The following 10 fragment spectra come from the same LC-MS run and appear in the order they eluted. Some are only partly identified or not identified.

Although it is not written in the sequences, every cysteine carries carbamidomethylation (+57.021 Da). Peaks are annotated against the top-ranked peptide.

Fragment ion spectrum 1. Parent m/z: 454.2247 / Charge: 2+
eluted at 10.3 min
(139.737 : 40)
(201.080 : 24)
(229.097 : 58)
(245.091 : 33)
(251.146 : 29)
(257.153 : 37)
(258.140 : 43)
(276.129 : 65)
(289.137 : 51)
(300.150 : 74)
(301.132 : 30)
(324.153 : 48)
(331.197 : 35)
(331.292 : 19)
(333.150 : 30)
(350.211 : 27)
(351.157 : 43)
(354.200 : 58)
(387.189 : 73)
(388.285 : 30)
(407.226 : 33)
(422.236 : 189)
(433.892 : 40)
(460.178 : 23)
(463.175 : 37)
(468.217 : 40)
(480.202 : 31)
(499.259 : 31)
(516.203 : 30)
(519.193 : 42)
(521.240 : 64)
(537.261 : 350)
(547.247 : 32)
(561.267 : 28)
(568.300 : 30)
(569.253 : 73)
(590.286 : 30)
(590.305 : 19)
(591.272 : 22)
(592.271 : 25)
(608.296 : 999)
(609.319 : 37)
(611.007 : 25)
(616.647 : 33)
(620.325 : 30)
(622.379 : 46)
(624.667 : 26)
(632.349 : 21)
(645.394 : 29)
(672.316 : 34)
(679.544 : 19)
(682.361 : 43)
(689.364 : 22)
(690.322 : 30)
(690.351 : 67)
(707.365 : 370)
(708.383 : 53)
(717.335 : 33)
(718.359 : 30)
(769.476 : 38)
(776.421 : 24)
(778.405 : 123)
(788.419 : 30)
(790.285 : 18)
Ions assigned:
y5	608.30
y6	707.37
y4	537.26
y3	422.24
y7	778.41
b3	300.15
FQ internal	276.13
y2-NH3	258.14
y5-H2O	590.29
y5-NH3	591.27
First choice: EAVADFQK [good]
Mass error: -10.8 ppm; Bonds covered: 5 of 7

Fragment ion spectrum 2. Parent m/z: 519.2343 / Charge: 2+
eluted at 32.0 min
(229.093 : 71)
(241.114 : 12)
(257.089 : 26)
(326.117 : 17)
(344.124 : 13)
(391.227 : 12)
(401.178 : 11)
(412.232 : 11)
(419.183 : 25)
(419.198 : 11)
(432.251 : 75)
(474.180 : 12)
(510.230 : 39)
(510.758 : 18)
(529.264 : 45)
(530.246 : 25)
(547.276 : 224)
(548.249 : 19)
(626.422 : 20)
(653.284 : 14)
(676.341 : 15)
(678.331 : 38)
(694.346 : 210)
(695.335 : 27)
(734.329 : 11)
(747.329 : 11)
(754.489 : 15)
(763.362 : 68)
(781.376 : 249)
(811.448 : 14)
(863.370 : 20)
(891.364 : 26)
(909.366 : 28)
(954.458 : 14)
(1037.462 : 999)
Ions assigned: none
First choice: unidentified

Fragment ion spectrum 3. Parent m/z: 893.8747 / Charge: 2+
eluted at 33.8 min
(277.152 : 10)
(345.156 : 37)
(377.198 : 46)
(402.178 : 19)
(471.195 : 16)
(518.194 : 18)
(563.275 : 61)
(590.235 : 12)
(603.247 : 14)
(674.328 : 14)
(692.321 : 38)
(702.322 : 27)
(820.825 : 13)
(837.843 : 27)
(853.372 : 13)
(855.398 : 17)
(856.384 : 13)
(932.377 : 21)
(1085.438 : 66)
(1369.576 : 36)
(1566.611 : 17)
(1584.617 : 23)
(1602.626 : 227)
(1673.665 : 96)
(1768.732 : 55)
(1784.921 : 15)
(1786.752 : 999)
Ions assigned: none
First choice: none found

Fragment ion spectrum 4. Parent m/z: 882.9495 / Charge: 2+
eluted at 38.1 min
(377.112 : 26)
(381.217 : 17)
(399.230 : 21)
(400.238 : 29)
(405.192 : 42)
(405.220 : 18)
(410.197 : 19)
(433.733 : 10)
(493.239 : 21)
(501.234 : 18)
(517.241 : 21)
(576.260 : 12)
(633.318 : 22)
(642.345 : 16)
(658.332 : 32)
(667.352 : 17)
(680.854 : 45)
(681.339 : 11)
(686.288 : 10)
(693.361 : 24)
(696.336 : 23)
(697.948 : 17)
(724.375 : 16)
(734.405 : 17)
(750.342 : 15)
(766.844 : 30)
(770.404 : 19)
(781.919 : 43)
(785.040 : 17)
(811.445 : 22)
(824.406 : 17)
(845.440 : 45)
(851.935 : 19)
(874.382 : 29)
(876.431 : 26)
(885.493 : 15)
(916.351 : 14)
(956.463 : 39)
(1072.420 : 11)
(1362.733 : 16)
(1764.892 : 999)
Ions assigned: none
First choice: none found

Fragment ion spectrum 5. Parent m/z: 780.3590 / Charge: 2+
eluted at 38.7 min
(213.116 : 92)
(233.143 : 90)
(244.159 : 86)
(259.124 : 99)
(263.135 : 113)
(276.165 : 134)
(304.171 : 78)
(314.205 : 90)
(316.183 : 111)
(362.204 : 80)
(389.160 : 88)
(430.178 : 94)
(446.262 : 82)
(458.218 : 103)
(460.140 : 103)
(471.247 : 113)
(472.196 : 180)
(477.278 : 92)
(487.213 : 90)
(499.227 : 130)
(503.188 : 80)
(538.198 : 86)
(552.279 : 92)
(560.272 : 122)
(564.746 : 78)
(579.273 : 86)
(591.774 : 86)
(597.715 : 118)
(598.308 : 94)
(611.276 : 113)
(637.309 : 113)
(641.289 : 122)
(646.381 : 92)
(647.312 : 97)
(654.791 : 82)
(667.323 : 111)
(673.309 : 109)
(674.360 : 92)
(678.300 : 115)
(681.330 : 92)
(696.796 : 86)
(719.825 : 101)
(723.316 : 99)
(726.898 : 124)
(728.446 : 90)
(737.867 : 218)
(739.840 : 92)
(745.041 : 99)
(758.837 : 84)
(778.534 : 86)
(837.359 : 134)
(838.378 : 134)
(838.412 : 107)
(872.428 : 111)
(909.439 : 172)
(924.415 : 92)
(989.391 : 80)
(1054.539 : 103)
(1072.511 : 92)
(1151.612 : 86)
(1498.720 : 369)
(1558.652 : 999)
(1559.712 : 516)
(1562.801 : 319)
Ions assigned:
p	1559.71
y9	909.44
y5	611.28
y8	838.41
y10	1072.51
y11-H2O^2	591.77
First choice: IMDQYAGGIGTDYR [fair]

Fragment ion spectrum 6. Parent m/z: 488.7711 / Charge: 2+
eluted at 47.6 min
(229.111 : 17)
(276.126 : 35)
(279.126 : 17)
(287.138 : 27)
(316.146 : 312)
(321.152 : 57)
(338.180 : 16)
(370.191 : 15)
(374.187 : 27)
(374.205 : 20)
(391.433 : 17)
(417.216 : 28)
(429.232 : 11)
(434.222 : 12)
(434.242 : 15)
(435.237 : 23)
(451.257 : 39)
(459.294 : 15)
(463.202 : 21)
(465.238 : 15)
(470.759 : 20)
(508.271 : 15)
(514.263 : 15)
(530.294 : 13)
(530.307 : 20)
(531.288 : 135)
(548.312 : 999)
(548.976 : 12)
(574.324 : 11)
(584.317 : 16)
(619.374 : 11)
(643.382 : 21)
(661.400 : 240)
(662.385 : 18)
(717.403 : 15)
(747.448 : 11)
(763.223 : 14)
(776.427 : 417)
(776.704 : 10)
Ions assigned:
y5	548.31
y7	776.43
b3	316.15
y6	661.40
y5-NH3	531.29
y6-H2O	643.38
y5-H2O	530.31
b4	429.23
First choice: VTDISGTKR [tentative]

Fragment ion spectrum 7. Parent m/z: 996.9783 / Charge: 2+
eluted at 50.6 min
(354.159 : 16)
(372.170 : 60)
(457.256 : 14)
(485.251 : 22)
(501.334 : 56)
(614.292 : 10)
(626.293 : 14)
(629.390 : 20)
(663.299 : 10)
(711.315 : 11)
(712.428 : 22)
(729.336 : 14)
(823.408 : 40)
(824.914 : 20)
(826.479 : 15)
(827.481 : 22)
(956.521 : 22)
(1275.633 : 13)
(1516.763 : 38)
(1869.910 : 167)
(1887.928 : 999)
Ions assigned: none
First choice: unassigned

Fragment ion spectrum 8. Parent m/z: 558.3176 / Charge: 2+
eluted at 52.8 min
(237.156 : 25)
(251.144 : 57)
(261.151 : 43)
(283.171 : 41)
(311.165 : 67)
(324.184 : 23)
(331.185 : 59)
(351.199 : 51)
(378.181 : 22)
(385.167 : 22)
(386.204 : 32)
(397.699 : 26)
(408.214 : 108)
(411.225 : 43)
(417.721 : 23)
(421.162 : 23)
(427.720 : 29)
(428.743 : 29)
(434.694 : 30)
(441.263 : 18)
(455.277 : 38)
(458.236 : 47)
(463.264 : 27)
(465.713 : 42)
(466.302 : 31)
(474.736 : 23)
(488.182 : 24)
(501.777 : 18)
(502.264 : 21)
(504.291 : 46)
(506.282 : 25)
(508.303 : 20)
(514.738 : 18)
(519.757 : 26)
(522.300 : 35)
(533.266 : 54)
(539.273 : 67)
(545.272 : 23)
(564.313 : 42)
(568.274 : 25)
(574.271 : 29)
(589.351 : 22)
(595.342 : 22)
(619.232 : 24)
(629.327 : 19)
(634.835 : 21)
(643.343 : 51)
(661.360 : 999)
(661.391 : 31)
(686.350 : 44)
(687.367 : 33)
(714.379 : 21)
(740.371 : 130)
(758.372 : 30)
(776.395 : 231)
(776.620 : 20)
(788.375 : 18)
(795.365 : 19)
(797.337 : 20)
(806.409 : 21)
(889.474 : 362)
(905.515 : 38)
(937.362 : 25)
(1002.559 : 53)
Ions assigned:
y7	661.36
y9	889.47
y8	776.40
y4	408.21
y7^2	331.19
y10	1002.56
y3	351.20
PGVGF internal	458.24
y6	564.31
b4	455.28
y8-H2O	758.37
y10^2	501.78
First choice: IILDPGVGFGK [good]
Mass error: -16.1 ppm; Bonds covered: 7 of 10

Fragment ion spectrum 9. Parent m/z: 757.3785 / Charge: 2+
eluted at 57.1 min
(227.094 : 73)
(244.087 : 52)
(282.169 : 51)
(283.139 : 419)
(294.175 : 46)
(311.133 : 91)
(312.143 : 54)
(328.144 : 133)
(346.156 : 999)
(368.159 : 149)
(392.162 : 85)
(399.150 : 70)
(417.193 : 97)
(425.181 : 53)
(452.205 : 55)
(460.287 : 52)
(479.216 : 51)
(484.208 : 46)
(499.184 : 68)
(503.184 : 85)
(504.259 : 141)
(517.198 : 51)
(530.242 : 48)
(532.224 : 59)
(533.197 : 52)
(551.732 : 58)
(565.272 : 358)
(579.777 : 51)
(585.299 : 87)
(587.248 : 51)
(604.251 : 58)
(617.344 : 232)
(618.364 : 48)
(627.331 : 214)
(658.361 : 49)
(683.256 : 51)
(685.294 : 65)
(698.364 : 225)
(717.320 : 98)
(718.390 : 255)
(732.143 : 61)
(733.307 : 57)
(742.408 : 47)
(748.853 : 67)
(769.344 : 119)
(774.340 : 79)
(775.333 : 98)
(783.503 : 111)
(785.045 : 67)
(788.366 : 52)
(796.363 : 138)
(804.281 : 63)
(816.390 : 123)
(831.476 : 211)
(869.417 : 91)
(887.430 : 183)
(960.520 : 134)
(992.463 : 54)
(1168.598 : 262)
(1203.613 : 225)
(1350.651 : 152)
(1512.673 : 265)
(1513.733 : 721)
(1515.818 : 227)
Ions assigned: none
First choice: unknown

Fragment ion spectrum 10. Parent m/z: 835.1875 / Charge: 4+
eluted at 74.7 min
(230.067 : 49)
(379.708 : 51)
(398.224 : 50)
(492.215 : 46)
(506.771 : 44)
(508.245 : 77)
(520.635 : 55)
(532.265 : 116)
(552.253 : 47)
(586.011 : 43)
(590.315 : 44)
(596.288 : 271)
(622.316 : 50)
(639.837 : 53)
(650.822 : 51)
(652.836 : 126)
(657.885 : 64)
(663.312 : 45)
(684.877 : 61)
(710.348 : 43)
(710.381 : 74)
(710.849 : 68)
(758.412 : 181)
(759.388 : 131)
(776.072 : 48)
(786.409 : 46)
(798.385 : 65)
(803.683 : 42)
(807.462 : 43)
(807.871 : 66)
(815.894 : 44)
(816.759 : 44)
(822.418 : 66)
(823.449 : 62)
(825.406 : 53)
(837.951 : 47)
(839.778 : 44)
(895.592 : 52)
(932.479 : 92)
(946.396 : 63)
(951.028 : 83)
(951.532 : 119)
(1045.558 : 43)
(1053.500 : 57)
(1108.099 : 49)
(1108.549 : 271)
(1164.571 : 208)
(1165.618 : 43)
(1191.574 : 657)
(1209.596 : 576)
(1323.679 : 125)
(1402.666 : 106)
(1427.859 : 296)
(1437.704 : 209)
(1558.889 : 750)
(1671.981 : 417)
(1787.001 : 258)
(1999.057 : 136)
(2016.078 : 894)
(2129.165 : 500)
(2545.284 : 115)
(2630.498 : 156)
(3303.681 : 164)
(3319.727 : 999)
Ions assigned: none
First choice: unassigned

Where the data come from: The protease used was trypsin.